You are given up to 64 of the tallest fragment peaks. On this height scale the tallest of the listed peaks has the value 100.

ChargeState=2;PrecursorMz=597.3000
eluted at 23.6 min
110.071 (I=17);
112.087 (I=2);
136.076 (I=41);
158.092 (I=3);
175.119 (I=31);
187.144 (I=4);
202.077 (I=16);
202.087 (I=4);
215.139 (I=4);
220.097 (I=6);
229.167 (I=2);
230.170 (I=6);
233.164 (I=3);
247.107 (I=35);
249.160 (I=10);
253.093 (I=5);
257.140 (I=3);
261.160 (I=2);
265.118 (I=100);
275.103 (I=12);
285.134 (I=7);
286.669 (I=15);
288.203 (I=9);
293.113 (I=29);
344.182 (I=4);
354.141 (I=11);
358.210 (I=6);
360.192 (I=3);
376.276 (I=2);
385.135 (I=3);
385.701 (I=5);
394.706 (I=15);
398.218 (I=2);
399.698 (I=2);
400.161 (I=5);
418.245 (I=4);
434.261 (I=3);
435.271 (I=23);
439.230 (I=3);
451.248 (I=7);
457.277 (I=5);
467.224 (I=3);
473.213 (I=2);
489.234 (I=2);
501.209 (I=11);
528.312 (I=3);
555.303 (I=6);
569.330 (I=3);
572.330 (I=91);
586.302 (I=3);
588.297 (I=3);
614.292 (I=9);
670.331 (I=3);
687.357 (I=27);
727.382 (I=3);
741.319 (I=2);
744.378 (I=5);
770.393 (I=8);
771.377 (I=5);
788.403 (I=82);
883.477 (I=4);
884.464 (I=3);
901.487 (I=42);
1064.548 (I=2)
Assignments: y1 = 175.12; y2 = 288.20; y3 = 435.27; y4 = 572.33; y4++ = 286.67; y5 = 687.36; y5++ = 344.18; y6 = 788.40; y6++ = 394.71; y7 = 901.49; y7++ = 451.25; y8 = 1064.55; b2 = 293.11; y1-NH3 = 158.09; y3-NH3 = 418.25; y4-NH3 = 555.30; y5-NH3 = 670.33; y6-H2O = 770.39; y6-NH3 = 771.38; y6-H2O++ = 385.70; y7-H2O = 883.48; y7-NH3 = 884.46; b2-H2O = 275.10; b4-H2O = 489.23; b6-H2O = 741.32; a2 = 265.12; p-H2O++ = 588.30; internal IT-CO = 187.14; internal IT = 215.14; internal FI-CO = 233.16; internal DH = 253.09; internal HF-CO = 257.14; internal FI = 261.16; internal HF = 285.13; internal TDH = 354.14; internal HFI = 398.22; internal DHF = 400.16; internal ITDH = 467.22; internal TDHF = 501.21; imm(H) = 110.07; imm(R-NH3) = 112.09; imm(Y) = 136.08
Plausible peptides: {"EYITDHFIR": "99%"}
Mods: none
Chemical formula: C55H80N14O16
Calculated mass: 1192.5877 Da
Cleavages seen: 8 of 8
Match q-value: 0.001

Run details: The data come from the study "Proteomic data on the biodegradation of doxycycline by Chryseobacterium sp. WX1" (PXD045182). The material is from Chryseobacterium sp. P567. Sample conditions: strain: WX1; material: cells; time: 24 h; medium: doxycycline degradation medium. Enzyme used for proteolysis: trypsin. Instrument: Orbitrap Exploris 480 (fragmentation by HCD).